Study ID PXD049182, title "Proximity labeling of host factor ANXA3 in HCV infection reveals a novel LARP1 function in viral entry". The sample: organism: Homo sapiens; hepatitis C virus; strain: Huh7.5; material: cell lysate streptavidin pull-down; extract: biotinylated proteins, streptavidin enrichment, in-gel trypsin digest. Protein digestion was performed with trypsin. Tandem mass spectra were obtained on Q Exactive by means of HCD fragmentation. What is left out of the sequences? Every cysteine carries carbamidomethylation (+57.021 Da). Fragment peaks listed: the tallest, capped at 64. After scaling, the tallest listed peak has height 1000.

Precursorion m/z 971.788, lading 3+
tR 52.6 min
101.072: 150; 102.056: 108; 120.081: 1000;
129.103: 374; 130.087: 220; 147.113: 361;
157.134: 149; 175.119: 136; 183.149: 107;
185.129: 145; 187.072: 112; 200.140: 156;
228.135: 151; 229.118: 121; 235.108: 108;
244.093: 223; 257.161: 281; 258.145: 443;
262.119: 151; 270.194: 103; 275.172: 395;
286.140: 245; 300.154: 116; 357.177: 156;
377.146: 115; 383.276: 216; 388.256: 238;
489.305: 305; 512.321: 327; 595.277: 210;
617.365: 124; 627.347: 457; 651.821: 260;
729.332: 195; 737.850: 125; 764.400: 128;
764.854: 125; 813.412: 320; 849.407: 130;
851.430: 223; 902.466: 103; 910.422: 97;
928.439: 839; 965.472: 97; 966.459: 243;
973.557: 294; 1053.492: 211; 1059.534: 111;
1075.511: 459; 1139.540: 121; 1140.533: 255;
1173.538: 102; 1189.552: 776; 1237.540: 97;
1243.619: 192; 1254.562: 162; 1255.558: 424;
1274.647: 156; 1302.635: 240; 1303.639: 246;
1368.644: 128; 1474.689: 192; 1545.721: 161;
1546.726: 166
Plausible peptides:
#1 RLLEDGEDFNLGDALDSSN[Deamidated]SM[Oxidation]QTIQK, 0.95
Modifications: deamidation on N19 and oxidation on M21; Monoisotopic mass: 2912.3346 Da; Backbone bonds with an ion: 22 of 25; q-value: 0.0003; Source protein: Keratin, type I cytoskeletal 18 (KRT18, P05783)
Labelled peaks: 120.081: Imm-F; 928.439: b8; 1189.552: b10; 1075.511: b9; 627.347: b5; 258.145: y2-NH3; 1255.558: y11; 275.172: y2; 129.103: y1-H2O; 147.113: y1; 512.321: b4; 813.412: b7; 489.305: y4; 257.161: y2-H2O; 651.821: b11++; 1140.533: y10; 1303.639: b11 isotope; 286.140: internal LGD; 966.459: y8; 1302.635: b11; 388.256: y3; 244.093: internal GDA; 851.430: y7; 130.087: y1-NH3; 383.276: b3; 1053.492: y9; 595.277: b10++; 729.332: b13-NH3++; 1474.689: b13; 1546.726: b14 isotope; 1545.721: b14; 200.140: internal NL-CO; 1274.647: a11; 357.177: internal LGDA; 228.135: internal NL; 262.119: internal FN; 101.072: Imm-Q; 157.134: internal AL-CO; 185.129: internal AL; 764.400: y6; 1368.644: y12; 737.850: b13++; 764.854: b14-NH3++; 617.365: y5; 229.118: internal LD; 300.154: internal DAL; 377.146: internal DFN; 187.072: internal GE; 102.056: Imm-E; 902.466: y8-CH4SO; 270.194: b2; 1237.540: y11-H2O; 910.422: b8-H2O